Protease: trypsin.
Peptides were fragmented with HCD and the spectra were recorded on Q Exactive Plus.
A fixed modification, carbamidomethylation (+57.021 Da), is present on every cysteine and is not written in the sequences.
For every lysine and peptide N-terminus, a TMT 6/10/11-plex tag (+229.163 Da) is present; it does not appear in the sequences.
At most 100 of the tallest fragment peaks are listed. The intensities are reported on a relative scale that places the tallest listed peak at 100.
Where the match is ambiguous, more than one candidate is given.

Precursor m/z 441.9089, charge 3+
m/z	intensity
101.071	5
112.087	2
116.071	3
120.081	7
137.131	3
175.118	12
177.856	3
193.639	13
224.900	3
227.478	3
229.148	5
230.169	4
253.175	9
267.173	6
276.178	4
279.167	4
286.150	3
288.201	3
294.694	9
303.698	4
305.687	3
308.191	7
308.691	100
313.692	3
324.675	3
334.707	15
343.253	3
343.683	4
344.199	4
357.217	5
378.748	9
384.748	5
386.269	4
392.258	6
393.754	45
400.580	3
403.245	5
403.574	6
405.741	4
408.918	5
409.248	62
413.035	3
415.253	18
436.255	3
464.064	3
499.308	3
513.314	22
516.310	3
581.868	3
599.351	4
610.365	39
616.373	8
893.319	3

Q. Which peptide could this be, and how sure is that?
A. RFT[Phospho]PPIQR 0.99

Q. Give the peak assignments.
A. Q immonium at 101.071, R-NH3 immonium at 112.087, F immonium at 120.081, y1 at 175.118, b1++ at 193.639, intact tag at 230.169, b2++ at 267.173, y2-NH3 at 286.150, y5++ at 305.687, b3-H3PO4++ at 308.691, b4-H3PO4++ at 357.217, b1 at 386.269, b5-H3PO4++ at 405.741, precursor-H3PO4+++ at 409.248, internal-PPIQ at 436.255, y4 at 513.314, b2-NH3 at 516.310, y5 at 610.365, b3-H3PO4 at 616.373

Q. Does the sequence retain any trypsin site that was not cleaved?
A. 1 missed: after R1.